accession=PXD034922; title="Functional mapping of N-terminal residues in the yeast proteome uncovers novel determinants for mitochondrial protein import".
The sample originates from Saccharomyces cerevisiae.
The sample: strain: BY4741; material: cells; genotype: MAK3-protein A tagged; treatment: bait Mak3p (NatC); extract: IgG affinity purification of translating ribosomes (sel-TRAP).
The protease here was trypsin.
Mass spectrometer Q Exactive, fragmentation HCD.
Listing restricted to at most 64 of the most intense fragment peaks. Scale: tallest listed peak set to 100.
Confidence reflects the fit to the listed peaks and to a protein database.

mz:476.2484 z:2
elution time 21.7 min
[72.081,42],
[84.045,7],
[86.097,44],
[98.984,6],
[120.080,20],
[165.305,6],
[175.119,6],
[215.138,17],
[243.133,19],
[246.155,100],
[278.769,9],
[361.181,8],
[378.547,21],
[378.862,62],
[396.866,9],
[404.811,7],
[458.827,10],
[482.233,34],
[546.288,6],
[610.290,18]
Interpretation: ELVQGSYR
Reliability: 0.98
Elemental formula: C41H66N12O14; Precursor mass error: +0.1 ppm; Share of listed intensity explained: 41%; Bonds covered: 4 of 7; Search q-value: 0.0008; Neutral mass: 950.482 Da; Residues the ladder does not order: E1-L2, G5-Y7
Explained peaks: 175.12: y1+ +R; 482.23: y4+ +GSY; 610.29: y5+ +Q; 243.13: b2+ +EL; 215.14: a2+; 72.08: imm(V); 84.05: imm(E-H2O); 86.10: imm(L/I)